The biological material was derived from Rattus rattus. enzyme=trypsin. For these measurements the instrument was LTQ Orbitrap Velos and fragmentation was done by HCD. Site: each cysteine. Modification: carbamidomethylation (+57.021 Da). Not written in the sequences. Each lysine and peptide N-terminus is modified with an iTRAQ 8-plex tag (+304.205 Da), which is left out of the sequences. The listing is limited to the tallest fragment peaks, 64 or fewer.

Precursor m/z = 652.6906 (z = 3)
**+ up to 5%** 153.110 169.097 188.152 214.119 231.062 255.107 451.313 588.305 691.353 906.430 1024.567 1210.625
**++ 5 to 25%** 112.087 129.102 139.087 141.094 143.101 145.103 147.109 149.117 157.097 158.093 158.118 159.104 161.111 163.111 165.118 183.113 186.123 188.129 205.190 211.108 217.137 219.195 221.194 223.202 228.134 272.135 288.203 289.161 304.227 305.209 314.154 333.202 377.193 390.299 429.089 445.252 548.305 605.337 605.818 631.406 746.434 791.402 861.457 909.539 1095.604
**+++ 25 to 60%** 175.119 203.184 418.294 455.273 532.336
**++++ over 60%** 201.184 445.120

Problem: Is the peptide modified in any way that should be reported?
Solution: None.

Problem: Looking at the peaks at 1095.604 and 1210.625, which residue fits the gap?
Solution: It works out to 115.021, which fits aspartate (D) (residue mass 115.027).

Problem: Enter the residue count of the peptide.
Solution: Length: 12 residues.

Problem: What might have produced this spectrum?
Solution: LNVDDADSTKNR
Match confidence: 99%

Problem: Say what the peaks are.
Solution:
m/z 175.119: y(1)
m/z 289.161: y(2)
m/z 909.539: y(5)
m/z 455.273: y(5)(2+)
m/z 1024.567: y(6)
m/z 1095.604: y(7)
m/z 548.305: y(7)(2+)
m/z 1210.625: y(8)
m/z 605.818: y(8)(2+)
m/z 418.294: b(1)
m/z 532.336: b(2)
m/z 631.406: b(3)
m/z 746.434: b(4)
m/z 861.457: b(5)
m/z 158.093: y(1)-NH3
m/z 272.135: y(2)-NH3
m/z 390.299: a(1)
m/z 112.087: immonium R-NH3
m/z 305.209: tag ion